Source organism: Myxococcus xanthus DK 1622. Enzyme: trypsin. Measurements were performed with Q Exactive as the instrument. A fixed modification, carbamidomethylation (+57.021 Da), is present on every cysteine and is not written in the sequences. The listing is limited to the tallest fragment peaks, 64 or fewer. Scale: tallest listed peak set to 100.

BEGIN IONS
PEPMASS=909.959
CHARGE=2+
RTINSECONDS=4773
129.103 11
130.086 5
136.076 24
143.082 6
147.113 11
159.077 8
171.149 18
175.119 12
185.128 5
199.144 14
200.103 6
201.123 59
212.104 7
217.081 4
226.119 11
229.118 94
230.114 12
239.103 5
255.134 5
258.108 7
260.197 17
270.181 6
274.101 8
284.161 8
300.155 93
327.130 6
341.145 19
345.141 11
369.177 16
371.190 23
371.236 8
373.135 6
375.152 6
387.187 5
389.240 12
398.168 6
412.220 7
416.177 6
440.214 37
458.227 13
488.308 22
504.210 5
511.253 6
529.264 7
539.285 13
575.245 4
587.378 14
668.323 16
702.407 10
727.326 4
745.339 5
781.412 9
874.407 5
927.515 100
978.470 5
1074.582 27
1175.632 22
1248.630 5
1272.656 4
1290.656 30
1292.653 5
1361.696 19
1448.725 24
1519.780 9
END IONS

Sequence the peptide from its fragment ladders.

The precursor at m/z 909.959 with charge 2+ has a neutral mass of 1817.903 Da.

We read the y series from the C-terminus, starting from water plus a proton (19.018):
y1 147.113: +128.095 = K
y2 260.197: +113.084 = L/I
y3 389.240: +129.043 = E
y4 488.308: +99.068 = V
y5 587.378: +99.070 = V
y6 702.407: +115.029 = D
y8 927.515: +225.108 = maybe P + Q; order not shown
y9 1074.582: +147.067 = F
y10 1175.632: +101.050 = T
y11 1290.656: +115.024 = D
y12 1361.696: +71.040 = A
y13 1448.725: +87.029 = S
Remaining mass between the last y ion and MH+: 370.19 = an unread stretch

We read the b series from the N-terminus, starting from a proton (1.007):
b2 229.118: +228.111 = maybe D + L/I, or E + V, or M + P; order not shown
b3 300.155: +71.037 = A
b4 371.190: +71.035 = A
b5 458.227: +87.037 = S
b6 529.264: +71.037 = A
b8 745.339: +216.075 = maybe D + T, or E + S; order not shown

These steps get as far as [228.111]AASADTF[225.108]DVVELK, leaving the gaps open. L = Leu or Ile.

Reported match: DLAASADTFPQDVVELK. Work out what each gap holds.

DL accounts for the 228.111 gap (calc. 228.111).
PQ accounts for the 225.108 gap (calc. 225.111).
Total: 1817.905 Da calculated, 1817.903 Da from the precursor.

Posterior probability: 99%
Labelled peaks: 129.103 y1-H2O, 130.086 y1-NH3, 143.082 int(AA), 147.113 y1, 159.077 int(AS), 171.149 int(VV-CO), 185.128 int(LA), 199.144 int(VV), 201.123 a2, 212.104 int(AAS-H2O), 217.081 int(DT), 226.119 int(PQ), 229.118 b2, 230.114 int(AAS), 260.197 y2, 274.101 int(SAD), 300.155 b3, 341.145 int(PQD), 345.141 int(ASAD), 371.190 b4, 375.152 int(SADT), 389.240 y3, 440.214 b5-H2O, 458.227 b5, 488.308 y4, 511.253 b6-H2O, 529.264 b6, 539.285 int(PQDVV), 587.378 y5, 668.323 int(PQDVVE), 702.407 y6, 727.326 b8-H2O, 745.339 b8, 927.515 y8, 1074.582 y9, 1175.632 y10, 1272.656 y11-H2O, 1290.656 y11, 1361.696 y12, 1448.725 y13